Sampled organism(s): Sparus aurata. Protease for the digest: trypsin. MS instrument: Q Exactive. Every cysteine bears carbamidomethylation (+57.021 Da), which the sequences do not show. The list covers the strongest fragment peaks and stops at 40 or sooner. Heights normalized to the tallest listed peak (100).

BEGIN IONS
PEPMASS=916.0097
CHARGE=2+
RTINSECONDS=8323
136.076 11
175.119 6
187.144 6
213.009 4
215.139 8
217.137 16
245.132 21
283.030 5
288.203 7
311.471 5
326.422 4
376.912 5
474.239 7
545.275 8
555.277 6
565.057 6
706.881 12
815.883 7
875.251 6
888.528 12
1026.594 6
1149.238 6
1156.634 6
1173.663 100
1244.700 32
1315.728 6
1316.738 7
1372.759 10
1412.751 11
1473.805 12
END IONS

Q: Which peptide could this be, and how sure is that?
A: MIITGAAPTSPSVLGFLR
How sure: firm

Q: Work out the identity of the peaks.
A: 175.119 (y1) | 288.203 (y2) | 888.528 (y8) | 1173.663 (y11) | 1244.700 (y12) | 1315.728 (y13) | 1372.759 (y14) | 1473.805 (y15) | 245.132 (b2) | 1156.634 (y11-NH3) | 217.137 (a2) | 187.144 (internal IT-CO) | 215.139 (internal IT) | 1316.738 (y13 isotope)

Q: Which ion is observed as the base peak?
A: mz=1173.663; ion=y11; description=the last 11 residues (PTSPSVLGFLR), charge 1+